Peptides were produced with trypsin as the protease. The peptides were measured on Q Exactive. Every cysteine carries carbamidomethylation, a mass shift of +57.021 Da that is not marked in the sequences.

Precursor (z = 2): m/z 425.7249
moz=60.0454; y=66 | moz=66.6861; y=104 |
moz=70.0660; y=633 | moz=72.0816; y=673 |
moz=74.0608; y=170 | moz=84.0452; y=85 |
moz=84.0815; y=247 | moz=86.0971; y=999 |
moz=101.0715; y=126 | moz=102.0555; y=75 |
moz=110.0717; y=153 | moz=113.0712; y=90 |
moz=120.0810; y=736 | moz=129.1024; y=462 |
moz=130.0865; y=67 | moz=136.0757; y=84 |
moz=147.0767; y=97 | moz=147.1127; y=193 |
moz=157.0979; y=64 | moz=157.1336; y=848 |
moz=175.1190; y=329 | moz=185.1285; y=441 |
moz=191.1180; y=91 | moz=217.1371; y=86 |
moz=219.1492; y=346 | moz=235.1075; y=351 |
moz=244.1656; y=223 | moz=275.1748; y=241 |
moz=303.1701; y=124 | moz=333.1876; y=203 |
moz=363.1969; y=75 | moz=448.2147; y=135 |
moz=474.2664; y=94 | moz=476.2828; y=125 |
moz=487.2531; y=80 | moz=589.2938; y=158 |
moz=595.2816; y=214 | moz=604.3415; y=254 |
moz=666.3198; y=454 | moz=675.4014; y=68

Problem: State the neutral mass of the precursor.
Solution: 849.435 Da, from (m/z − 1.00728) × 2.

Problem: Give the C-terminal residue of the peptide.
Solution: The residue is arginine (R).

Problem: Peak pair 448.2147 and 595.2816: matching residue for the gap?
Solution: Between the peaks lies a gap of 147.0669, matching phenylalanine (F), for which the residue mass is 147.0684.

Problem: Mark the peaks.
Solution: y1 (175.12) | y3 (333.19) | y4 (448.21) | y5 (595.28) | y6 (666.32) | b2 (185.13) | a2 (157.13) | S immonium (60.05) | L/I immonium (86.10) | F immonium (120.08)

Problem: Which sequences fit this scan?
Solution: ALAFDSAR
Certainty: very strong
Alternatives: none found

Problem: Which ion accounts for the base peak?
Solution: It is L/I immonium at m/z 86.0971: the immonium ion of leucine or isoleucine.